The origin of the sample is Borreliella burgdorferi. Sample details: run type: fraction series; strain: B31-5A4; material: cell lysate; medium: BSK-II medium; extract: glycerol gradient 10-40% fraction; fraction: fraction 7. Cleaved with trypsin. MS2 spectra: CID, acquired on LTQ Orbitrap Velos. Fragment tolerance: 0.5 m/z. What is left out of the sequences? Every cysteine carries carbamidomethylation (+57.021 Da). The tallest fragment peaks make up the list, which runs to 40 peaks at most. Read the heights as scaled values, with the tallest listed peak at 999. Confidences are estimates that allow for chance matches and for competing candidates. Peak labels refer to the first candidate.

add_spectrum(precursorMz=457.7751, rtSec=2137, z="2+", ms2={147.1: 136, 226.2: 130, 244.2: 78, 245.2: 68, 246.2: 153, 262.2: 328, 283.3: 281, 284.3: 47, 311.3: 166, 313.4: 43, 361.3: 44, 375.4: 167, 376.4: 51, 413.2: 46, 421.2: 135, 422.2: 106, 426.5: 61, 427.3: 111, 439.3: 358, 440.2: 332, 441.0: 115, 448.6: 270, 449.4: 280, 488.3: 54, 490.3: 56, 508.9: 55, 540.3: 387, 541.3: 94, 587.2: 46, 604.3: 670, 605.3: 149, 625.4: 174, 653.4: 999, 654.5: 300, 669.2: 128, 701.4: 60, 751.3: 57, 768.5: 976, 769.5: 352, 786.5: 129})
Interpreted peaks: {"147.1": "y(1)", "262.2": "y(2)", "375.4": "y(3)", "488.3": "y(4)", "701.4": "y(6)", "427.3": "b(4)", "540.3": "b(5)", "653.4": "b(6)", "768.5": "b(7)", "244.2": "y(2)-H2O", "311.3": "b(3)-NH3", "751.3": "b(7)-NH3", "625.4": "a(6)", "376.4": "y(3) 13C", "541.3": "b(5) 13C", "654.5": "b(6) 13C", "769.5": "b(7) 13C"}
Matches:
1. GRNVLIDK, probability 0.99
PTMs: none | Molecular formula: C39H71N13O12 | Precursor mass error: +1.2 ppm | Intensity explained: 55% | Cleavages seen: 5 of 7 | Organism: Borreliella burgdorferi | Order not shown by the fragments: G1-R2, N3-V4